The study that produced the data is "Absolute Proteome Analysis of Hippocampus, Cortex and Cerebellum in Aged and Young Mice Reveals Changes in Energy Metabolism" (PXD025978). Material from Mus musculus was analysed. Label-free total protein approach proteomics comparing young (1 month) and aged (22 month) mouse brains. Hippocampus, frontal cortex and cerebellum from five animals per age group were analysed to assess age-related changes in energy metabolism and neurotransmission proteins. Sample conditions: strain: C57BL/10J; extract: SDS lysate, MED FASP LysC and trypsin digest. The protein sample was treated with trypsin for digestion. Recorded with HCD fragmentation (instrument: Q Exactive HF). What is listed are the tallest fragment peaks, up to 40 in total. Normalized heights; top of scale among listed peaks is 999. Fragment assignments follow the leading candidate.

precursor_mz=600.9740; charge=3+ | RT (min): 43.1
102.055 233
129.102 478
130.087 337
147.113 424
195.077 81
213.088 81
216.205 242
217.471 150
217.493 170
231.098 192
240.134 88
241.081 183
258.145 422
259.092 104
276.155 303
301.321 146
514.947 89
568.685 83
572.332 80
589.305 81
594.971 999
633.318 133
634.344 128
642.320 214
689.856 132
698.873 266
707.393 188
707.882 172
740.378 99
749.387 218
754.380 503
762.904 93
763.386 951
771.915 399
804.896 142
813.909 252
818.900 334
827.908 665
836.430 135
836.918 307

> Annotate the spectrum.
y1 147.113
y2 276.155
y12++ 707.393
y13++ 771.915
y13+++ 514.947
y14++ 836.430
b2 259.092
b11++ 642.320
b13++ 763.386
b14++ 827.908
y1-H2O 129.102
y1-NH3 130.087
y2-H2O 258.145
y13-H2O++ 762.904
b2-H2O 241.081
b12-H2O++ 689.856
b13-H2O++ 754.380
b14-H2O++ 818.900
a1 102.055
a2 231.098
p-H2O+++ 594.971

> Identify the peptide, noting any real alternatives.
EEEGLRAQVRDLEEK (confident)